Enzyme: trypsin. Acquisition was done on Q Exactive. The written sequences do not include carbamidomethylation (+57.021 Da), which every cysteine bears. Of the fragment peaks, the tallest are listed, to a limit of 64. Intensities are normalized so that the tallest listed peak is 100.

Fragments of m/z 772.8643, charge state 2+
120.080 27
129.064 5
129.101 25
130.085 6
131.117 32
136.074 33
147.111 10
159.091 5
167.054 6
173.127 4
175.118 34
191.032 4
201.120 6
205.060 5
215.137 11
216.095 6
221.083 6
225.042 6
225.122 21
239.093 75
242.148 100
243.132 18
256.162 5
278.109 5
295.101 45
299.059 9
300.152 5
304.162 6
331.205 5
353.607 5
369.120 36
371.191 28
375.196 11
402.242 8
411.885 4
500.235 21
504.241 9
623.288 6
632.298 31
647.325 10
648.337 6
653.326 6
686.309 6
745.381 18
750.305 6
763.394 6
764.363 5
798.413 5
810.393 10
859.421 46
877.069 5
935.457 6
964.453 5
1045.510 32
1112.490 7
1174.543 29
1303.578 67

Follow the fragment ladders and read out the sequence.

The precursor ion at m/z 772.8643 carries charge 2+, so its neutral mass is 1543.714 Da.

y ions in order from the C-terminus, measured from water plus a proton (19.018):
y1 175.118: +156.100 = R
y2 304.162: +129.044 = E
y3 375.196: +71.034 = A
y4 504.241: +129.045 = E
y5 632.298: +128.057 = Q
y6 745.381: +113.083 = L/I
y7 859.421: +114.040 = N
y8 1045.510: +186.089 = W
y9 1174.543: +129.033 = E
y10 1303.578: +129.035 = E
Gap between the last y ion and the whole peptide (MH+): 241.14 = maybe L/I + Q; order not shown

b ladder (N-terminus first), start = proton (1.007):
b2 242.148: +241.141 = maybe L/I + Q; order not shown
b3 371.191: +129.043 = E
b4 500.235: +129.044 = E
b5 686.309: +186.074 = W

Partial sequence: <gap 241.141>EEWNLQEAER. Read L as L or I.

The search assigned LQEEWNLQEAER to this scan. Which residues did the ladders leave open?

Gap 241.141 -> LQ (241.143)
Its calculated mass is 1543.727 Da, and the precursor gives 1543.714.

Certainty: 0.99
What each peak is: 159.091 Imm-W, 175.118 y1, 225.122 b2-NH3, 242.148 b2, 304.162 y2, 371.191 b3, 375.196 y3, 500.235 b4, 504.241 y4, 632.298 y5, 686.309 b5, 745.381 y6, 764.363 p-NH3++, 859.421 y7, 1045.510 y8, 1174.543 y9, 1303.578 y10